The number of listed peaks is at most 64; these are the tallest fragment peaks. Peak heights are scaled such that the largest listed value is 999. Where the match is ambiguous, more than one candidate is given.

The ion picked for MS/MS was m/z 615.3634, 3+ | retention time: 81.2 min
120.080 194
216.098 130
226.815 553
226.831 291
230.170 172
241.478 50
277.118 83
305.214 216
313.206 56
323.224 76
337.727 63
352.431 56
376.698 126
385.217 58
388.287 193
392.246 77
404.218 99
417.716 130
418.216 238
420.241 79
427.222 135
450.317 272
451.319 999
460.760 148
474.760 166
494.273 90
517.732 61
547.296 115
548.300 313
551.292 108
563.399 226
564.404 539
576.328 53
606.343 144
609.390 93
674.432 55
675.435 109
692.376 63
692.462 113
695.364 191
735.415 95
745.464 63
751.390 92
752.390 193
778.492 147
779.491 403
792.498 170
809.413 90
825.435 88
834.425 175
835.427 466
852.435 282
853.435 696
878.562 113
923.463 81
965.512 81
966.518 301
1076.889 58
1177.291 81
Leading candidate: (+304.21)-DQFGTLVSQLK(+304.21), confident, 99%
Modified residues: a TMTpro tag on the N-terminus and a TMTpro tag on K11 | Source protein: Aminopeptidase (B9G79_06505, A0A1Z3N6X9) | Residues: 111-121 | Observed mass: 1843.068 Da | Order not fixed by the main ion series: none
Assigned peaks: 120.080 immonium F, 216.098 int(SQ), 305.214 whole tag, 392.246 a1+, 420.241 b1+, 451.319 y1+, 548.300 b2+, 564.404 y2+, 675.435 y3-NH3+, 692.462 y3+, 695.364 b3+, 752.390 b4+, 779.491 y4+, 835.427 b5-H2O+, 853.435 b5+, 878.562 y5+, 966.518 b6+

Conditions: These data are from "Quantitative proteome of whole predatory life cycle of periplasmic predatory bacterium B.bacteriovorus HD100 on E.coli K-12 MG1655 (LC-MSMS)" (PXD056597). The specimen is from Bdellovibrio bacteriovorus HD100. Enzyme: trypsin. Acquired on Orbitrap Fusion Lumos.